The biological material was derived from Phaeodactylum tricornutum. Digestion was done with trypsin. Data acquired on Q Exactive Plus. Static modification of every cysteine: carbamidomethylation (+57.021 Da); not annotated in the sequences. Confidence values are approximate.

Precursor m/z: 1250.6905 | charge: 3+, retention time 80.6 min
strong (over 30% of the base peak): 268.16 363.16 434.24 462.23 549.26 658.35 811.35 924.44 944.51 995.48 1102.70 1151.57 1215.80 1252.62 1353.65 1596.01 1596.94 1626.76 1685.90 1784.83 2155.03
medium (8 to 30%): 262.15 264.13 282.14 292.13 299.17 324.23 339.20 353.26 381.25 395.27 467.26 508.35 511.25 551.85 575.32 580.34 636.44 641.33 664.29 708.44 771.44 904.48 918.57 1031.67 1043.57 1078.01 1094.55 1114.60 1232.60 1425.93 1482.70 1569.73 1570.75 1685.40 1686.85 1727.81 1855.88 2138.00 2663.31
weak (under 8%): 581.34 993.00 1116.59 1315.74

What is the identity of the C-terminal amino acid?
R = arginine.

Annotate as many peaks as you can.
m/z 262.15: y2
m/z 268.16: b3
m/z 299.17: internal GIQ
m/z 324.23: internal LPI
m/z 339.20: internal IPAG
m/z 353.26: a4
m/z 381.25: b4
m/z 395.27: internal PLIA
m/z 434.24: y4
m/z 467.26: internal PAGIQ
m/z 508.35: internal PLIAI
m/z 549.26: y5
m/z 580.34: internal PAGIQL
m/z 664.29: y6
m/z 811.35: y7
m/z 924.44: y8
m/z 995.48: y9
m/z 1078.01: y22 2+
m/z 1094.55: y10
m/z 1151.57: y11
m/z 1252.62: y12
m/z 1353.65: y13
m/z 1482.70: y14
m/z 1569.73: y15
m/z 1596.01: b16
m/z 1626.76: y16
m/z 1685.40: y34 2+
m/z 1685.90: y34 2+ iso1
m/z 1727.81: y17
m/z 1784.83: y18
m/z 1855.88: y19
m/z 2138.00: y22-NH3
m/z 2155.03: y22

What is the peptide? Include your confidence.
GLPIPAGIQLKPLIAIPTTAGTGSETTGVAIFDDTASR
Probability correct: 0.90